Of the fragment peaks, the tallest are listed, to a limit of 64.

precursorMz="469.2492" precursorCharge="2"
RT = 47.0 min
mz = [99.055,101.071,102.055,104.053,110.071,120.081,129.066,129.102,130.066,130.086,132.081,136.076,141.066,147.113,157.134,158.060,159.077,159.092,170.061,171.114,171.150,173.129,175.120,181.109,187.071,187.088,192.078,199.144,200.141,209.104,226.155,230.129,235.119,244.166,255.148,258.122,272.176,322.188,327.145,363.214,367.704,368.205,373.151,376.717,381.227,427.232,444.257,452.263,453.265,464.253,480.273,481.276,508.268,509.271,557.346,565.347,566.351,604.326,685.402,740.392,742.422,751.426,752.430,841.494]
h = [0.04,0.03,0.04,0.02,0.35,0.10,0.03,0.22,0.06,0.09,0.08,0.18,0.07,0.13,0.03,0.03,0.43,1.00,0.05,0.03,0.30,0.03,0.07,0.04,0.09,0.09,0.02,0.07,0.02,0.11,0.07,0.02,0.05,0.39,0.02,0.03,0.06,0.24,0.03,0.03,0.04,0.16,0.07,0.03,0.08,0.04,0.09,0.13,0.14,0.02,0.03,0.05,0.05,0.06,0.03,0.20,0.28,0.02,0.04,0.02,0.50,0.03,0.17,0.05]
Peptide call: DAWLAHPK
Assignment confidence: 99%
Other possibilities: none
Elemental formula: C44H64N12O11
Error: +2.2 ppm
Intensity explained: 55%
Bond coverage: 6 of 7
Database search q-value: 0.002
Source protein: Egg-specific protein (693022, Q17219)
Measured neutral mass: 936.484 Da
Stretches of unproven order: D1-A2
Assigned peaks:
* 147.113 = y1
* 244.166 = y2
* 381.227 = y3
* 452.263 = y4
* 565.347 = y5
* 751.426 = y6
* 187.071 = b2
* 373.151 = b3
* 129.102 = y1-H2O
* 130.086 = y1-NH3
* 226.155 = y2-H2O
* 363.214 = y3-H2O
* 367.704 = y6-NH3++
* 159.077 = a2
* 181.109 = int AH-CO
* 209.104 = int AH
* 230.129 = int AW-CO
* 235.119 = int HP
* 258.122 = int AW
* 322.188 = int LAH
* 508.268 = int WLAH
* 110.071 = imm H
* 159.092 = imm W

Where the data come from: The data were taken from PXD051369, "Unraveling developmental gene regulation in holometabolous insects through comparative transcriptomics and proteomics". The sample was obtained from Bombyx mori. Sample conditions: material: whole animal; time: egg, freshly laid (white); stage: egg. The digesting enzyme was trypsin. Acquisition details: instrument Orbitrap Exploris 480, fragmentation HCD.